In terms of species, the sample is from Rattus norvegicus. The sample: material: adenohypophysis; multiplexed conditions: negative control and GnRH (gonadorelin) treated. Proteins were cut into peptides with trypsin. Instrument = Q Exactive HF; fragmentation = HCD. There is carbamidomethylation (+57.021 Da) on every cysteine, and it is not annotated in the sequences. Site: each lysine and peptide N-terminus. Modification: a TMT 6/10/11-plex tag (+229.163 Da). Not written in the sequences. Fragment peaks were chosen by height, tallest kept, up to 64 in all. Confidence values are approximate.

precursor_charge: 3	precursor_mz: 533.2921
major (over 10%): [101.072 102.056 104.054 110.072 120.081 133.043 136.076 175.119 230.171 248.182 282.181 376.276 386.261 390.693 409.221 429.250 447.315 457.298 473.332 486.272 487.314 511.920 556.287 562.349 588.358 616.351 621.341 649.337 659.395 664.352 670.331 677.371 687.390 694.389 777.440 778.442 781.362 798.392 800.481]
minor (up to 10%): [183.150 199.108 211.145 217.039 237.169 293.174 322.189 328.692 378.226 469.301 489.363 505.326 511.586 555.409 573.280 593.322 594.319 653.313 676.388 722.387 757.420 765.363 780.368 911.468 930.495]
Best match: GVTEAIQNFSFR
Posterior probability: 0.99
Modified residues: only the fixed ones | Error: +5.1 ppm | Explained intensity: 46% | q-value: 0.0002 | Protein's organism: Rattus norvegicus
Peak assignments: 101.072 (Q immonium); 102.056 (E immonium); 120.081 (F immonium); 175.119 (y_1); 230.171 (intact tag); 322.189 (y_2); 386.261 (b_2); 390.693 (y_6-H2O++); 409.221 (y_3); 469.301 (b_3-H2O); 487.314 (b_3); 556.287 (y_4); 588.358 (a_4); 616.351 (b_4); 659.395 (a_5); 670.331 (y_5); 687.390 (b_5); 781.362 (y_6-NH3); 798.392 (y_6); 800.481 (b_6); 911.468 (y_7)